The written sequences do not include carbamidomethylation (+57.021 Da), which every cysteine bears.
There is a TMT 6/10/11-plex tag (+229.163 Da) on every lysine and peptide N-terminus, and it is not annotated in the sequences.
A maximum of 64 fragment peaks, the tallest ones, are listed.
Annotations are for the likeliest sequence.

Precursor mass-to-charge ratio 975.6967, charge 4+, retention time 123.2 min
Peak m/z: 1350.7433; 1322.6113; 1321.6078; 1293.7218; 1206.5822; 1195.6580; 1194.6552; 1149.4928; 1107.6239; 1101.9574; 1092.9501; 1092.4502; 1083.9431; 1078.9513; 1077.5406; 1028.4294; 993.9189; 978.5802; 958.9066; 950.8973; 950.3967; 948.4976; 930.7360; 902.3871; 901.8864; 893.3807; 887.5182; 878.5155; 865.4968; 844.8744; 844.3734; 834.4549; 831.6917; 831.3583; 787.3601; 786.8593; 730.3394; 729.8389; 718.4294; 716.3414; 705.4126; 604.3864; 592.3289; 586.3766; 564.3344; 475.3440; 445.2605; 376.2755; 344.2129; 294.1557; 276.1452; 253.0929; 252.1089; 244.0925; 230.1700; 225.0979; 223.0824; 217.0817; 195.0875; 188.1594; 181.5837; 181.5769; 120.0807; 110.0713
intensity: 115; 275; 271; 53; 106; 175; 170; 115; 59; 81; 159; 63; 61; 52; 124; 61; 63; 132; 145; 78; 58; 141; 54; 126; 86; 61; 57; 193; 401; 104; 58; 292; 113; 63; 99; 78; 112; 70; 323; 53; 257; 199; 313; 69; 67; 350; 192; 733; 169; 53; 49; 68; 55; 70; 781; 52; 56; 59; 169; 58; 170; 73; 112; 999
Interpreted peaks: 376.2755 is y1+ +K | 475.3440 is y2+ +V | 604.3864 is y3+ +E | 718.4294 is y4+ +N | 865.4968 is y5+ +F | 978.5802 is y6+ +I | 1107.6239 is y7+ +E | 1194.6552 is y8+ +S | 1293.7218 is y9+ +V | 1350.7433 is y10+ +G | 344.2129 is b1+ +N | 445.2605 is b2+ +T | 592.3289 is b3+ +F | 705.4126 is b4+ +L | 834.4549 is b5+ +E | 948.4976 is b6+ +N | 1077.5406 is b7+ +E | 1206.5822 is b8+ +E | 1321.6078 is b9+ +D | 729.8389 is b10++ +H | 786.8593 is b11++ +N | 844.3734 is b12++ +D | 901.8864 is b13++ +D | 958.9066 is b14++ +N | 586.3766 is y3-H2O+ | 893.3807 is b13-NH3++ | 950.3967 is b14-NH3++ | 993.9189 is b15-NH3++ | 564.3344 is a3+ | 195.0875 is int HG | 217.0817 is int SE | 225.0979 is int DH-CO | 244.0925 is int EN | 252.1089 is int HN | 253.0929 is int DH | 294.1557 is int HGV | 110.0713 is Imm-H | 120.0807 is Imm-F | 230.1700 is intact tag | 730.3394 is b10++ M+1 | 787.3601 is b11++ M+1 | 844.8744 is b12++ M+1 | 902.3871 is b13++ M+1 | 950.8973 is b14-NH3++ M+1 | 1195.6580 is y8+ M+1 | 1322.6113 is b9+ M+1
Interpretation: NTFLENEEDHNDDNSS(ph)ELHGVSEIFNEVK
Match confidence: 0.65
Alternatives: NTFLENEEDHNDDNS(ph)SELHGVSEIFNEVK 0.35
Positional isomers that this scan does not fully resolve.
Protein: U4/U6.U5 tri-snRNP-associated protein 1, putative (PF3D7_0323700, O97303)
Species: Plasmodium falciparum

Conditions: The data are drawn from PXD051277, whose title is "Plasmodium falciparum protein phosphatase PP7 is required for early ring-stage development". The sample material stems from Plasmodium falciparum 3D7. Sample conditions: strain: 3D7 DiCre PP7-HA:loxP; material: schizonts (saponin-lysed parasite pellet); medium: RPMI 1640 with Albumax II in human erythrocytes; extract: SMOAC phosphopeptide enrichment, basic reversed-phase fractionation; tmt channels: vehicle (DMSO) vs rapamycin-induced PP7 disruption, 5 each; fraction: fraction 4. Cleavage enzyme: trypsin. Setup: Orbitrap Eclipse, HCD.